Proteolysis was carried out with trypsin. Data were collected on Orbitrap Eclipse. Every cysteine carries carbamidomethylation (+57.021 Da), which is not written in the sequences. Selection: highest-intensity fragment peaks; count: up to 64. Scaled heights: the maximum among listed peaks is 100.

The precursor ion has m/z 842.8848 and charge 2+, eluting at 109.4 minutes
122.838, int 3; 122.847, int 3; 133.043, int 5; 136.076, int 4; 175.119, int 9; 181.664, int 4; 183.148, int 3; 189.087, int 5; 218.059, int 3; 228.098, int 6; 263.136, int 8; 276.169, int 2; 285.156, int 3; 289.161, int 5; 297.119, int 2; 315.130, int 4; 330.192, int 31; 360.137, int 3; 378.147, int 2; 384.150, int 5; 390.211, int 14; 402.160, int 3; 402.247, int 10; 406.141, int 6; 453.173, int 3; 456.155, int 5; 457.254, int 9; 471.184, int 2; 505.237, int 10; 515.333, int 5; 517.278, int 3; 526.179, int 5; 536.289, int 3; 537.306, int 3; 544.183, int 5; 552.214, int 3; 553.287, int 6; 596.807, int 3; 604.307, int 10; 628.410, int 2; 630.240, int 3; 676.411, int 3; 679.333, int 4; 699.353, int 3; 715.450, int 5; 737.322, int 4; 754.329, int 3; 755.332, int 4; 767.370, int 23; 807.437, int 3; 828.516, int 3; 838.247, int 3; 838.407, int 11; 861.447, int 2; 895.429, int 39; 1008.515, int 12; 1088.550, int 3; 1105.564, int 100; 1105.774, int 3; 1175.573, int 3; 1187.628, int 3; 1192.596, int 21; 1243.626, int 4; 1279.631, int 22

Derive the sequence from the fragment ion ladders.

The precursor at m/z 842.8848, charge 2+, has a neutral mass of 1683.755 Da.

From the C-terminus, the y series, with water plus one proton (19.018) as its origin:
y1 175.119: +156.101 = R
y2 276.169: +101.050 = T
y3 390.211: +114.042 = N
y4 505.237: +115.026 = D
y5 604.307: +99.070 = V
y6 767.370: +163.063 = Y
y7 838.407: +71.037 = A
y8 895.429: +57.022 = G
y9 1008.515: +113.086 = L/I
y10 1105.564: +97.049 = P
y11 1192.596: +87.032 = S
y12 1279.631: +87.035 = S
Taking the last y ion from MH+ leaves 405.13 = a gap, not read here

b ladder (N-terminus first), start = proton (1.007):
b2 189.087: +188.080 = maybe G + M, or S + T; order not shown
b4 406.141: +217.054 = maybe C(+57.02) + G; order not shown

That gives [gap 188.080][gap 217.054]SSPLGAYVDNTR; these steps do not settle the rest. L stands for leucine or isoleucine, which have the same mass.

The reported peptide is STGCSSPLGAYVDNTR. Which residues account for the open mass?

188.080 Da is ST, whose residues add up to 188.080.
217.054 Da is GC[Carbamidomethyl], whose residues add up to 217.052.
The peptide's calculated mass is 1683.752 Da.

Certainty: confident, 99%
Peak labels:
  175.119 y1
  276.169 y2
  390.211 y3
  505.237 y4
  604.307 y5
  767.370 y6
  838.407 y7
  895.429 y8
  1008.515 y9
  1105.564 y10
  553.287 y10^2
  1192.596 y11
  596.807 y11^2
  1279.631 y12
  189.087 b2
  406.141 b4
  1088.550 y10-17
  1175.573 y11-17
  228.098 b3-18
  378.147 a4
  218.059 int GC
  133.043 C(cam) immonium
  136.076 Y immonium